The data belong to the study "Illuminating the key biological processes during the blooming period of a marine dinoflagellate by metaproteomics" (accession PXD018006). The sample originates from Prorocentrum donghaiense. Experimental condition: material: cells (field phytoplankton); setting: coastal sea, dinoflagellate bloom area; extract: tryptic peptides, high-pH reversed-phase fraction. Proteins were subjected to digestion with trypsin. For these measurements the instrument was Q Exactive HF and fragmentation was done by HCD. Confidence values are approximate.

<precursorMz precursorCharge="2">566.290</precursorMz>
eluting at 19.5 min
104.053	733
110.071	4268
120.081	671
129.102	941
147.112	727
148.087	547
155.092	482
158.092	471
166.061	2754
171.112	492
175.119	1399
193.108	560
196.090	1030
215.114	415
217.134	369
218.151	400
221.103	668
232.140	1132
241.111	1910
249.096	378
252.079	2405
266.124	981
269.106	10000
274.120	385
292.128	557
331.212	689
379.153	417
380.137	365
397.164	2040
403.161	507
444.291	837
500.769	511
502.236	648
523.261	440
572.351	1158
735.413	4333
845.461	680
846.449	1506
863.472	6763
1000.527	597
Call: MHQYQIVGR
Reliability: very strong
Mods: none
Calculated monoisotopic mass: 1130.5655 Da
Intensity explained: 72%
Order not fixed by the main ion series: I6-V7
Assignments:
104.053	733 imm. M
110.071	4268 imm. H
120.081	671 unknown
129.102	941 unknown
147.112	727 unknown
148.087	547 unknown
155.092	482 unknown
158.092	471 y1-NH3
166.061	2754 unknown
171.112	492 unknown
175.119	1399 y1
193.108	560 unknown
196.090	1030 unknown
215.114	415 y2-NH3
217.134	369 unknown
218.151	400 unknown
221.103	668 unknown
232.140	1132 y2
241.111	1910 a2
249.096	378 unknown
252.079	2405 unknown
266.124	981 int(HQ)
269.106	10000 b2
274.120	385 unknown
292.128	557 int(QY)
331.212	689 unknown
379.153	417 b3-H2O
380.137	365 b3-NH3
397.164	2040 b3
403.161	507 unknown
444.291	837 y4
500.769	511 y8²⁺
502.236	648 unknown
523.261	440 unknown
572.351	1158 y5
735.413	4333 y6
845.461	680 unknown
846.449	1506 y7-NH3
863.472	6763 y7
1000.527	597 y8